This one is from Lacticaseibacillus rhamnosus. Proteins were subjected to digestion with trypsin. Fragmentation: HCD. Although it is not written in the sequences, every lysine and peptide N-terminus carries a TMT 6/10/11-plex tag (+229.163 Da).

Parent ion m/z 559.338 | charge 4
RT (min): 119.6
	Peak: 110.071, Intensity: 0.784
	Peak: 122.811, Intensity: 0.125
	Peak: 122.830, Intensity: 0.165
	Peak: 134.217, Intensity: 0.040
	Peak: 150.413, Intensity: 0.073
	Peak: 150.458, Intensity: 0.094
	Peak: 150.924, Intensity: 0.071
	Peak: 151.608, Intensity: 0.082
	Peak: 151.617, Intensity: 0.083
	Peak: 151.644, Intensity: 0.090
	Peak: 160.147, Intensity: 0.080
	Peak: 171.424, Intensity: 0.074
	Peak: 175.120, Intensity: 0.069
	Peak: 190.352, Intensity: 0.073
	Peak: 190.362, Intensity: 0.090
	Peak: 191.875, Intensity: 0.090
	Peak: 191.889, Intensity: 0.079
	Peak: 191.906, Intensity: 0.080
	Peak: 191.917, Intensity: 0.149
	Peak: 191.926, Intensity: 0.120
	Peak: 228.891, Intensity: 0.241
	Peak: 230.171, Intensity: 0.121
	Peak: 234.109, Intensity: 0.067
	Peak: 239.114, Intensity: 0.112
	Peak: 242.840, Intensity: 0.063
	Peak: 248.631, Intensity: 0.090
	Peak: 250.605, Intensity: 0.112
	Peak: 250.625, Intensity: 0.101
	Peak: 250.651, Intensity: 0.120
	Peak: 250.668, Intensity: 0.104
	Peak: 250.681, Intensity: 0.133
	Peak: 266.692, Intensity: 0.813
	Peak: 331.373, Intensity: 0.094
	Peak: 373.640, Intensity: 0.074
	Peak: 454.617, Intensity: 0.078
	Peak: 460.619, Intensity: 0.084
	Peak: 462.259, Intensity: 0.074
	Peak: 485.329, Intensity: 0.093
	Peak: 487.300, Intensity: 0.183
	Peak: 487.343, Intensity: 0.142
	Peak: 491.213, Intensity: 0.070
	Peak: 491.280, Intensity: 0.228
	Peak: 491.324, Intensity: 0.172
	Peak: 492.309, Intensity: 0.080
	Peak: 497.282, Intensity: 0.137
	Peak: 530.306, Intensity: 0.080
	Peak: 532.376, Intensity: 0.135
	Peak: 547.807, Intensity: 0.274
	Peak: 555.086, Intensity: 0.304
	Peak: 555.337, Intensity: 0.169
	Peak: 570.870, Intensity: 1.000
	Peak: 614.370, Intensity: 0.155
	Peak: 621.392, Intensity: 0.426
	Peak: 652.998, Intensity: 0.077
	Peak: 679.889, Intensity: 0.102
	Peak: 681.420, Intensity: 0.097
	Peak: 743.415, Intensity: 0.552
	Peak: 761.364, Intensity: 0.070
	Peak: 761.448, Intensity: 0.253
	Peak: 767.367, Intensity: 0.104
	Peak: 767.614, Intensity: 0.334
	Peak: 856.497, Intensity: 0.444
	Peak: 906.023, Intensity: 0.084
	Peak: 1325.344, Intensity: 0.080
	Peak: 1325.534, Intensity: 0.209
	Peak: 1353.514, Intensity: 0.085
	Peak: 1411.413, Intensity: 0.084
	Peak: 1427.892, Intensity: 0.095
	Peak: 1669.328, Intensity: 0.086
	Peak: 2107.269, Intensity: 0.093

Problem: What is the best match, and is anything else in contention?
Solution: ALAEELHTPIAIVDKR
Certainty: firm, 99%

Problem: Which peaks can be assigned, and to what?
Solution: 175.120 (y1); 532.376 (y2); 266.692 (y2^2+); 570.870 (y8^2+); 621.392 (y9^2+); 485.329 (b3); 614.370 (b4); 743.415 (b5); 856.497 (b6); 497.282 (b7^2+); 547.807 (b8^2+); 555.086 (prec-NH3^4+); 239.114 (internal HT); 110.071 (Imm-H); 230.171 (whole tag); 555.337 (prec-NH3^4+ iso1)

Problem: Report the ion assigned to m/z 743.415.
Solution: Peak m/z 743.415 -> b5: the first 5 residues (ALAEE), charge 1+.

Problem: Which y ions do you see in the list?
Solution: y1, y2, y8 and y9.

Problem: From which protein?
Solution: Ribose-phosphate pyrophosphokinase (HWN39_10880, A0A7Y7QGY8), residues 179 to 194; it is shared, with other genes numbering 1.